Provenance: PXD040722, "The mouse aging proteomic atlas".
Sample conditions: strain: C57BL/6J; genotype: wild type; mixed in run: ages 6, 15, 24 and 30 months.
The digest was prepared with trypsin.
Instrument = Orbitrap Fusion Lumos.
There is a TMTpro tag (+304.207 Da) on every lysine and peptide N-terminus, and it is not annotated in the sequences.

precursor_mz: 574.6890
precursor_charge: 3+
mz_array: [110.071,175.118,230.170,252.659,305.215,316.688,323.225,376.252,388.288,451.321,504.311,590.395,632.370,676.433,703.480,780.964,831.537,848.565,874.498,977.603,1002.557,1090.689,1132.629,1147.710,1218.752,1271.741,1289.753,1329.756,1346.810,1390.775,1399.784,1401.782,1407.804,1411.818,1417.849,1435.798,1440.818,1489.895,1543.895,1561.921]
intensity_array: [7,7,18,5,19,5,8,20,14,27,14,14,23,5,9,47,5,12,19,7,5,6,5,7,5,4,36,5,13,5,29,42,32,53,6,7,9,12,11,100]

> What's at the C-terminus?
K = lysine.

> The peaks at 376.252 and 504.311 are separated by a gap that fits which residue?
The two peaks differ by 128.059; this matches glutamine (Q), residue mass 128.059.

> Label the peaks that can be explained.
451.321 → y1 +K
848.565 → y4 +QIR
977.603 → y5 +E
1090.689 → y6 +L
1218.752 → y7 +Q
1346.810 → y8 +Q
376.252 → b1 +A
504.311 → b2 +Q
632.370 → b3 +Q
874.498 → b5 +LE
1002.557 → b6 +Q
1271.741 → b8 +IR
590.395 → y2-NH3
703.480 → y3-NH3
831.537 → y4-NH3
305.215 → intact tag

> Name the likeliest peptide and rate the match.
AQQLEQIRK
Estimated confidence: 99%

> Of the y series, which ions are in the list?
y1, y4, y5, y6, y7 and y8.

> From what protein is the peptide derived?
Inositol-3-phosphate synthase 1 (Isyna1, Q9JHU9), residues 201 to 209.

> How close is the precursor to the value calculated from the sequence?
By calculation the m/z is 574.6888, which means an error of +0.4 ppm.